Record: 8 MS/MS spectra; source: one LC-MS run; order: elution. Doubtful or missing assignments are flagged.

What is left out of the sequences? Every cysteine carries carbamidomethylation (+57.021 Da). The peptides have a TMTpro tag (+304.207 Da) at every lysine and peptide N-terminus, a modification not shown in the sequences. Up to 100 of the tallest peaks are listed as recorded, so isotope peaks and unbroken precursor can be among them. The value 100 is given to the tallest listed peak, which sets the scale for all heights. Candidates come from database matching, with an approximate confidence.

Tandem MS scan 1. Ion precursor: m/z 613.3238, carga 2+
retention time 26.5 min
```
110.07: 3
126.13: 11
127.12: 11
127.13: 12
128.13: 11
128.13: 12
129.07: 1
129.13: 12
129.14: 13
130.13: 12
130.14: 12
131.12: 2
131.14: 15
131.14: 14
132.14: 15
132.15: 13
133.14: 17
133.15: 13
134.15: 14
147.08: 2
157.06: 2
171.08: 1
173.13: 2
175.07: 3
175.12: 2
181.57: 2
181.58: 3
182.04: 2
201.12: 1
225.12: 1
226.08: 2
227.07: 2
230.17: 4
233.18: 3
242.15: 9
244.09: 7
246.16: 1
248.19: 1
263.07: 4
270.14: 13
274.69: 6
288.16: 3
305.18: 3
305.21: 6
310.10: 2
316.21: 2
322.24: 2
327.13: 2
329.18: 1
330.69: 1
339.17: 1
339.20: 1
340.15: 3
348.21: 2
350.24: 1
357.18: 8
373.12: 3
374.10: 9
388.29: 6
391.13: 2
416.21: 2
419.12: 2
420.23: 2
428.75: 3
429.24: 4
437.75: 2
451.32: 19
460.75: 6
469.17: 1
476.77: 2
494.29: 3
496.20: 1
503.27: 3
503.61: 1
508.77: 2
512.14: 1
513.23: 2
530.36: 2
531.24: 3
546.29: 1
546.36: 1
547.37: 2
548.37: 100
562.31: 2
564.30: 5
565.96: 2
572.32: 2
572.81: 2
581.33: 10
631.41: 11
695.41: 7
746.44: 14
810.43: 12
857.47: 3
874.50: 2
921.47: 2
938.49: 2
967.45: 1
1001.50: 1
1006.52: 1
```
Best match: not identified

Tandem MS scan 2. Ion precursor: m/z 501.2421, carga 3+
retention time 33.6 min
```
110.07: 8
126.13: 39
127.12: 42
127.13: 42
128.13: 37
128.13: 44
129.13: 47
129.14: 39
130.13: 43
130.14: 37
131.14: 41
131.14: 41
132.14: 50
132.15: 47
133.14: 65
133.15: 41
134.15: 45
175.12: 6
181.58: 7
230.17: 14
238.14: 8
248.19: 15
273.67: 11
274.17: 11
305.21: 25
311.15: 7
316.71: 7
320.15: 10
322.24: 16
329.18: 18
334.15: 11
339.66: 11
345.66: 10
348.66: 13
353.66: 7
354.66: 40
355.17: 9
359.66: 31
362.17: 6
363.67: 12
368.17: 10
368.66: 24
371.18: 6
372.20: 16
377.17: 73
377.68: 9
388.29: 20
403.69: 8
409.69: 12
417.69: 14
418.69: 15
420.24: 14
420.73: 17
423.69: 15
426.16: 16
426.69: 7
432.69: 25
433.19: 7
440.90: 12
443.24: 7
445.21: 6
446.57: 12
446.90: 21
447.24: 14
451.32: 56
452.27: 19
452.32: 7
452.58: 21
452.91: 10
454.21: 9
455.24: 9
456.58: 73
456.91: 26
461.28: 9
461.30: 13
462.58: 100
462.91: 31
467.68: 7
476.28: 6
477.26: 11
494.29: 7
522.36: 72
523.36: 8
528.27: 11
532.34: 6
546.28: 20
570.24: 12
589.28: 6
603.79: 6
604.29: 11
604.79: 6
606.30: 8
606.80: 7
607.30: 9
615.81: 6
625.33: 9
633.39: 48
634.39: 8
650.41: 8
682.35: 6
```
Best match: unassigned

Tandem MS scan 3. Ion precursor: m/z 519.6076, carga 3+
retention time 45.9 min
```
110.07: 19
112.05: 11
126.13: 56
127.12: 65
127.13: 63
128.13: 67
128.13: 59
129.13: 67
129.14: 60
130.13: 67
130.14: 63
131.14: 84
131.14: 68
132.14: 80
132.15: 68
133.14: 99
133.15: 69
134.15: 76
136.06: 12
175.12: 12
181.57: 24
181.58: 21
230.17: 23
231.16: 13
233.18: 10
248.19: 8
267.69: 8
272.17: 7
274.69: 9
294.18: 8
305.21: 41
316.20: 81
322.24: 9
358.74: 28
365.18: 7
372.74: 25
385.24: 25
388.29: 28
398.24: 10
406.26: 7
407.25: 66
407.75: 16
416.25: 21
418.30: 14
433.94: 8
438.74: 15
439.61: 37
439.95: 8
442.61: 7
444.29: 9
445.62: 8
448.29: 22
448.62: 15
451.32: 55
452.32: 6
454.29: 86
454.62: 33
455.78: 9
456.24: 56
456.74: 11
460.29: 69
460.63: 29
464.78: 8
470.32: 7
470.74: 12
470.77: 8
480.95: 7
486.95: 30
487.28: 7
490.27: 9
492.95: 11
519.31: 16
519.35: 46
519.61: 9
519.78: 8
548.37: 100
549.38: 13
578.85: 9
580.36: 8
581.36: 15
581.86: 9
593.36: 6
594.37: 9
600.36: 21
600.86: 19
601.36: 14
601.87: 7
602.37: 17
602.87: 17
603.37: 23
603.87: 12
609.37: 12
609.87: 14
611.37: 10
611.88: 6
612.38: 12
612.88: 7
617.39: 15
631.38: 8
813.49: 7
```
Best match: RTS(ph)IS(ph)PK (85%)
Peak identities: 126.13 reporter; 127.12 reporter; 127.13 reporter; 128.13 reporter; 128.13 reporter; 129.13 reporter; 129.14 reporter; 130.13 reporter; 130.14 reporter; 131.14 reporter; 131.14 reporter; 132.14 reporter; 132.15 reporter; 133.14 reporter; 133.15 reporter; 134.15 reporter; 231.16 b1 2+; 274.69 y2 2+; 305.21 cleaved tag; 316.20 b3-H3PO4 2+; 365.18 b3 2+; 372.74 b4-H3PO4 2+; 451.32 y1; 452.32 y1 iso1; 456.24 b5-H3PO4 2+; 456.74 b5-H3PO4 2+ iso1; 486.95 parent-H3PO4 3+; 487.28 parent-H3PO4 3+ iso1; 519.61 parent 3+; 548.37 y2; 549.38 y2 iso1; 617.39 y3-H3PO4; 631.38 b3-H3PO4

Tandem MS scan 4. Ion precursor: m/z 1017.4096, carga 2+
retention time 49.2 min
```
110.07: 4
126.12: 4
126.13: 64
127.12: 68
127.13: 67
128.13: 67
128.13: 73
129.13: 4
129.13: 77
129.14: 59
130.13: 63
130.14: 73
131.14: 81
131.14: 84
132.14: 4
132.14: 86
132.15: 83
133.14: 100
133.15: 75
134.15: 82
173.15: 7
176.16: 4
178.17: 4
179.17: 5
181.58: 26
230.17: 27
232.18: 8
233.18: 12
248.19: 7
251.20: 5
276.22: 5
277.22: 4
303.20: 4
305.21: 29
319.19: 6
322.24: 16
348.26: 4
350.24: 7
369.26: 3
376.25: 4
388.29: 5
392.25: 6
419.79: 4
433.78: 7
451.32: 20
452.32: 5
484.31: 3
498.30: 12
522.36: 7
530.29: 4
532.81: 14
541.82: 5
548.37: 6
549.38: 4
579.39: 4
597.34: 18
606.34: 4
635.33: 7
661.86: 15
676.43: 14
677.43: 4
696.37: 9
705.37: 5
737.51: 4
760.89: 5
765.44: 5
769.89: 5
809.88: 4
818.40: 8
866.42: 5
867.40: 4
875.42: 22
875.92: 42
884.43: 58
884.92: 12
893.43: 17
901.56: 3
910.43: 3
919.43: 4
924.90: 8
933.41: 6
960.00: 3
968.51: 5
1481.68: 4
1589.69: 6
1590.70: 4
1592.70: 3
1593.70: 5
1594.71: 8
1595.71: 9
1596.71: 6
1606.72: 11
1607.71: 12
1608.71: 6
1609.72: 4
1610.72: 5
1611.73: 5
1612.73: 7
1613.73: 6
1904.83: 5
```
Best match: unidentified

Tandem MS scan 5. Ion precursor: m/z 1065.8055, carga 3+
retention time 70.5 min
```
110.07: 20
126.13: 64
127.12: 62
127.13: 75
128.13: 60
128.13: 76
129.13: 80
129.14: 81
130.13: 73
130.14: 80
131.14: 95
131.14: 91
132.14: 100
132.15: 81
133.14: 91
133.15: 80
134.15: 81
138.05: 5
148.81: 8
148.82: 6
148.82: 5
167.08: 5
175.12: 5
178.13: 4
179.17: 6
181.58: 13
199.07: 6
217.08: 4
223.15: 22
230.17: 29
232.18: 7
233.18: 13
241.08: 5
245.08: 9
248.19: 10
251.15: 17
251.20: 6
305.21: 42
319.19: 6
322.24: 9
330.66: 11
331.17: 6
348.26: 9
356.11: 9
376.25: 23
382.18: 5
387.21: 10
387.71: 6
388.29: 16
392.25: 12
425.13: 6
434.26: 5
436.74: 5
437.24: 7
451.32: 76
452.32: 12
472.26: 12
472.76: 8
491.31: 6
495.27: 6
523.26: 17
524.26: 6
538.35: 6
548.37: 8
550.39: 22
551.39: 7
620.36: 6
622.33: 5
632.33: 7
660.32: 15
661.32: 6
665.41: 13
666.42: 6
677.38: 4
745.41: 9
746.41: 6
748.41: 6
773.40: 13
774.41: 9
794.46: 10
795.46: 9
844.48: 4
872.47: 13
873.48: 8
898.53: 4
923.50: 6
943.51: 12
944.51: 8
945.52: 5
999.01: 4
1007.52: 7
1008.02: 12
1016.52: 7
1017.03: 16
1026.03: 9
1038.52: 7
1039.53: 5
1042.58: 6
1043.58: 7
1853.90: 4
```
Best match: APPTY(ph)DTVMEMEY(ph)LDMVLNETLR (35%)
Peak identities: 126.13 reporter; 127.12 reporter; 127.13 reporter; 128.13 reporter; 128.13 reporter; 129.13 reporter; 129.14 reporter; 130.13 reporter; 130.14 reporter; 131.14 reporter; 131.14 reporter; 132.14 reporter; 132.15 reporter; 133.14 reporter; 133.15 reporter; 134.15 reporter; 175.12 y1; 348.26 a1; 376.25 b1; 632.33 y5; 745.41 y6; 746.41 y6 iso1; 844.48 y7

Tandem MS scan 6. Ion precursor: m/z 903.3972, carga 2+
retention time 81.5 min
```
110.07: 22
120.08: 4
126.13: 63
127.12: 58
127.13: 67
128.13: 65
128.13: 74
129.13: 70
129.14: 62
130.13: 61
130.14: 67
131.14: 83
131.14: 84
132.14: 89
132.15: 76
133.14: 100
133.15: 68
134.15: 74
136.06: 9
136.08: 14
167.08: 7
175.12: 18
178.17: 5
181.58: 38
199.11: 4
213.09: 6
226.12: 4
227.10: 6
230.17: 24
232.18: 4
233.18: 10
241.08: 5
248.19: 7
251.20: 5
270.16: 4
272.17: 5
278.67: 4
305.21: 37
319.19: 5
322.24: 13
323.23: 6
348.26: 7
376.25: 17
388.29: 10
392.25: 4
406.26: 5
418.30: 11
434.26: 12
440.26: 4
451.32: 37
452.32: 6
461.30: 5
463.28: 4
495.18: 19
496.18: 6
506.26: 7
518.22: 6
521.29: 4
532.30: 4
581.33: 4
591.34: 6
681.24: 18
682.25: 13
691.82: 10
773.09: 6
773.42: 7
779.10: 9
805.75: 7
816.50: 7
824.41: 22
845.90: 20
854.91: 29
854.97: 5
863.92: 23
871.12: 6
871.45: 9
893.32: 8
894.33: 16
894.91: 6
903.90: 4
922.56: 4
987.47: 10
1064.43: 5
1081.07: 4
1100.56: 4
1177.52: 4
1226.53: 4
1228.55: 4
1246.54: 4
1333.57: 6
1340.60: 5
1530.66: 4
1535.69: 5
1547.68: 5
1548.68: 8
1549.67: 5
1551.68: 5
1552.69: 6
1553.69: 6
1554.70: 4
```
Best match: ASS(ph)LGIPDADCCR (90%)
Peak identities: 126.13 reporter; 127.12 reporter; 127.13 reporter; 128.13 reporter; 128.13 reporter; 129.13 reporter; 129.14 reporter; 130.13 reporter; 130.14 reporter; 131.14 reporter; 131.14 reporter; 132.14 reporter; 132.15 reporter; 133.14 reporter; 133.15 reporter; 134.15 reporter; 175.12 y1; 305.21 cleaved tag; 348.26 a1; 376.25 b1; 463.28 b2; 495.18 y3; 496.18 y3 iso1; 532.30 b3-H3PO4; 681.24 y5; 682.25 y5 iso1; 893.32 y7

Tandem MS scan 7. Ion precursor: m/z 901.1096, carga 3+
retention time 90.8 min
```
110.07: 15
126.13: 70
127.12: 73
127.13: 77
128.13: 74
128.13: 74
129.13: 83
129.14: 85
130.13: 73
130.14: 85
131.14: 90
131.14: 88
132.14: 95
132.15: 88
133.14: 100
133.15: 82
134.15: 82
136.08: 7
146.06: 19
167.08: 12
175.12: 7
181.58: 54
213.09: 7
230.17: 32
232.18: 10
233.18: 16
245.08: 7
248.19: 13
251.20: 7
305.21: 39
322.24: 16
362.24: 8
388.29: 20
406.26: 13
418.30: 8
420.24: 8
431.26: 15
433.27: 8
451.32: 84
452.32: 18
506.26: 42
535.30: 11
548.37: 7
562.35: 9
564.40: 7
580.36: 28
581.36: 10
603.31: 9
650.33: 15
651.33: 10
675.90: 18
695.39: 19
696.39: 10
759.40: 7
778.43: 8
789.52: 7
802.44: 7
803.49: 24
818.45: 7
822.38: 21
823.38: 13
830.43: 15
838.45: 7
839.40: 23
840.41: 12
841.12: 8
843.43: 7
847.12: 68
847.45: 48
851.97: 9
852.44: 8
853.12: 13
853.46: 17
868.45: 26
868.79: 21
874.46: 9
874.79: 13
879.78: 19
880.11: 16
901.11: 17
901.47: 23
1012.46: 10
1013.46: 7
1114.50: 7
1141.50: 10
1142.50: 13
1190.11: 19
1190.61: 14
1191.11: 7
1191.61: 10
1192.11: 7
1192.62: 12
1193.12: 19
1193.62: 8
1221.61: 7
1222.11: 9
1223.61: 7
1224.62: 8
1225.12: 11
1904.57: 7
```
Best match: GS(ph)GDTSISM(ox)DTEASIREIK (75%)
Peak identities: 126.13 reporter; 127.12 reporter; 127.13 reporter; 128.13 reporter; 128.13 reporter; 129.13 reporter; 129.14 reporter; 130.13 reporter; 130.14 reporter; 131.14 reporter; 131.14 reporter; 132.14 reporter; 132.15 reporter; 133.14 reporter; 133.15 reporter; 134.15 reporter; 305.21 cleaved tag; 362.24 b1; 431.26 b2-H3PO4; 451.32 y1; 452.32 y1 iso1; 564.40 y2; 603.31 b4-H3PO4; 675.90 y9 2+; 868.45 parent-H3PO4 3+; 868.79 parent-H3PO4 3+ iso1; 879.78 parent-CH4SO 3+; 880.11 parent-CH4SO 3+ iso1; 901.11 parent 3+

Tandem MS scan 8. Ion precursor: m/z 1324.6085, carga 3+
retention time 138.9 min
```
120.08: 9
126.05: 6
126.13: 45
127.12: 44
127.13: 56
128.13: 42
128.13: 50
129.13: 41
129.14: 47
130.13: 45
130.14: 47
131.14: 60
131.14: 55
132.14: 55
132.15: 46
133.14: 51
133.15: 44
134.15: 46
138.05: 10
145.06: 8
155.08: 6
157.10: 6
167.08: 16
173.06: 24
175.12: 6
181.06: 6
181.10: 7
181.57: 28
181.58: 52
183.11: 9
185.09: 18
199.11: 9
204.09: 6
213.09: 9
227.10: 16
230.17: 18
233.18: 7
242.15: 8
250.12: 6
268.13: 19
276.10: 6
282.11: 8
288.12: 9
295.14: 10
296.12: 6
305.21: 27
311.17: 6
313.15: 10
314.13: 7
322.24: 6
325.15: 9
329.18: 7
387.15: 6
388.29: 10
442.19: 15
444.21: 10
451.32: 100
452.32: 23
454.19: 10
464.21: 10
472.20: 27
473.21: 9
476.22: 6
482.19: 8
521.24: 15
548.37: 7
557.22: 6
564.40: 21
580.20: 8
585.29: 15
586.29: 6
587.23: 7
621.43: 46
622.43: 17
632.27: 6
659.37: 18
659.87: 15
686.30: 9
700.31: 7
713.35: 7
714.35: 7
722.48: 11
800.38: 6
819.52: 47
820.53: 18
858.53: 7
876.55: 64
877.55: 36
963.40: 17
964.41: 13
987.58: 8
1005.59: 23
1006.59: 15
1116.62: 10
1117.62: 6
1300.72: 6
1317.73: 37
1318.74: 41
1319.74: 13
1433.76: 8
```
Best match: unknown

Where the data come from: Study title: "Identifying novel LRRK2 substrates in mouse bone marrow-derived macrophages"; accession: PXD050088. Sampled organism(s): Mus musculus. The sample: material: bone marrow-derived macrophages. The protease used was trypsin. The instrument in this experiment was Orbitrap Eclipse; ions were fragmented by HCD.